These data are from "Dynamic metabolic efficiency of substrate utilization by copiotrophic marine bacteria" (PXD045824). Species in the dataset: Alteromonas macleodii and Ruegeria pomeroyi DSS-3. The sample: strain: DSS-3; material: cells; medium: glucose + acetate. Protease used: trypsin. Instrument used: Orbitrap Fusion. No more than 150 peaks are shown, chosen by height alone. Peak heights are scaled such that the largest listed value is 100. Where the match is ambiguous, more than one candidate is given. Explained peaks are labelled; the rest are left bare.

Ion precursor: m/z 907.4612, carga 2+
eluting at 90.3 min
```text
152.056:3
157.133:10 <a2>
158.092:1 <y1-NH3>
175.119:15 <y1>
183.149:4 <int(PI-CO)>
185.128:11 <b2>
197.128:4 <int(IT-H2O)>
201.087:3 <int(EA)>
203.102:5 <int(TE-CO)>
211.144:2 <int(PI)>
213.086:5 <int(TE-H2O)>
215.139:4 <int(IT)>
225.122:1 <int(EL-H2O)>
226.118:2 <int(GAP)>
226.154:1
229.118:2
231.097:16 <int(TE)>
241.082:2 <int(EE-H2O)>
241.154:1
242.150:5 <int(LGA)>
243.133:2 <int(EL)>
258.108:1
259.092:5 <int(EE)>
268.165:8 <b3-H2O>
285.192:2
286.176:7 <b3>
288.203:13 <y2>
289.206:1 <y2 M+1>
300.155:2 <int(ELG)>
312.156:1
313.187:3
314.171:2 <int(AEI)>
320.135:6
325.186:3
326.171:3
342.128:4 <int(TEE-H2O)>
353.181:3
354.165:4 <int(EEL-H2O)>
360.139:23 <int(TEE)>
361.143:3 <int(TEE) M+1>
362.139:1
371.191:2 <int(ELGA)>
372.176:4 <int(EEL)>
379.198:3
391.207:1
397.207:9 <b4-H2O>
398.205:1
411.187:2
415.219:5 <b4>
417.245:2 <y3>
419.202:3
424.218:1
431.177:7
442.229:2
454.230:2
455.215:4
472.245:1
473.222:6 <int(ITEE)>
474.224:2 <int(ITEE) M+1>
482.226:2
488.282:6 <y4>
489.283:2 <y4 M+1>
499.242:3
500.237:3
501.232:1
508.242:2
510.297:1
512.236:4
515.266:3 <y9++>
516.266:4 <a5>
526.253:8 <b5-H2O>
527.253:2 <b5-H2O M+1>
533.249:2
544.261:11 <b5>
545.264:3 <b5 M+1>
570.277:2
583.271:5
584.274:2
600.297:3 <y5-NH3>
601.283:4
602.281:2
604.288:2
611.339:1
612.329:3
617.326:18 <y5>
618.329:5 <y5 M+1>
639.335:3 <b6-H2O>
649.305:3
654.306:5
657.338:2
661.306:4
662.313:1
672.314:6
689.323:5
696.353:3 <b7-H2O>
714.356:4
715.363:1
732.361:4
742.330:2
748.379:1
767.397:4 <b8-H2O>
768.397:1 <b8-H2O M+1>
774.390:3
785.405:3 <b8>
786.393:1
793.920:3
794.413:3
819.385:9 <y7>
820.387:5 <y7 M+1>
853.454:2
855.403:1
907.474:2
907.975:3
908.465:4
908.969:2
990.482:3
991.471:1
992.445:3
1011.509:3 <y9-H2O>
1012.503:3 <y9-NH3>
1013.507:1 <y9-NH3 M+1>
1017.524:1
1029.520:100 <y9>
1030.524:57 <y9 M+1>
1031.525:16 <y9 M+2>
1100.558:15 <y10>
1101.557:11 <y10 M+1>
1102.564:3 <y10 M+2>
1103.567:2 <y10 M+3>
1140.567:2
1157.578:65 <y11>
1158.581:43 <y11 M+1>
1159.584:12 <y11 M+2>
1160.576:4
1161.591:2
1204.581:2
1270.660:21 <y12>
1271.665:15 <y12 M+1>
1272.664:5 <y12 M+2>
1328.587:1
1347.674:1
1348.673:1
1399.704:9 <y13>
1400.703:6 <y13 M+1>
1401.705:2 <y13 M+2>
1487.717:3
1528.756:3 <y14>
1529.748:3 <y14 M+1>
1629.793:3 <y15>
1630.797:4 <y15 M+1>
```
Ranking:
1. AITEELGAPISDEAEIR | confident, 99%
Modifications: none
Calculated monoisotopic mass: 1812.9105 Da
Error: -1.5 ppm
Matched intensity: 79%
Backbone bonds with an ion: 13 of 16
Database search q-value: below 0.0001
From protein: THUMP domain-containing protein (SPOA0322, Q5LKQ9)
Taxon: Ruegeria pomeroyi
Order not shown by the fragments: A1-I2, P9-I10, S11-D12